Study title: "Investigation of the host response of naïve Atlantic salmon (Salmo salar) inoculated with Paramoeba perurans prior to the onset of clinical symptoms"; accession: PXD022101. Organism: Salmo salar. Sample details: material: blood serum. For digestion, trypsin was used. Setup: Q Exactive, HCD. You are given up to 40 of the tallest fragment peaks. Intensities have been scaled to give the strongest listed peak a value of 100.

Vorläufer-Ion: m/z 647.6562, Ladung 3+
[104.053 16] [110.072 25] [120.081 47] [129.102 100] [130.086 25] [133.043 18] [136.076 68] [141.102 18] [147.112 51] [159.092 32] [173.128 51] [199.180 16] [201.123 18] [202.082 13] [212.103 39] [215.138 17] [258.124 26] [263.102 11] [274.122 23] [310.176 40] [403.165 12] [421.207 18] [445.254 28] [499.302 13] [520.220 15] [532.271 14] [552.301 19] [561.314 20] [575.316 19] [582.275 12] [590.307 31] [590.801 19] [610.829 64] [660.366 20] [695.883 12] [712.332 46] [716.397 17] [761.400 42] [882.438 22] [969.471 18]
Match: KIWAFDPNSGLC[+57.0215]LEYK (0.99)
Modifications: carbamidomethylation on C12
Calculated monoisotopic mass: 1939.9502 Da
Precursor error: -1.8 ppm
Bond coverage: 8 of 15
Protein: Protein AMBP (AMBP, B5XD04)
Location: 307-322
Species: Salmo salar
Peptide ends: one end was not made by the enzyme
Matched peaks: 147.11 -> y1 | 310.18 -> y2 | 552.30 -> y4 | 712.33 -> y5 | 882.44 -> y7 | 969.47 -> y8 | 499.30 -> b4 | 761.40 -> b6 | 129.10 -> y1-H2O | 130.09 -> y1-NH3 | 421.21 -> y3-H2O | 582.28 -> y10-NH3^2 | 202.08 -> int NS | 212.10 -> int PN | 258.12 -> int WA | 263.10 -> int FD | 274.12 -> int LC[+57.0215] | 403.17 -> int C[+57.0215]LE | 520.22 -> int WAFD | 120.08 -> Imm-F | 133.04 -> Imm-C(cam) | 136.08 -> Imm-Y | 159.09 -> Imm-W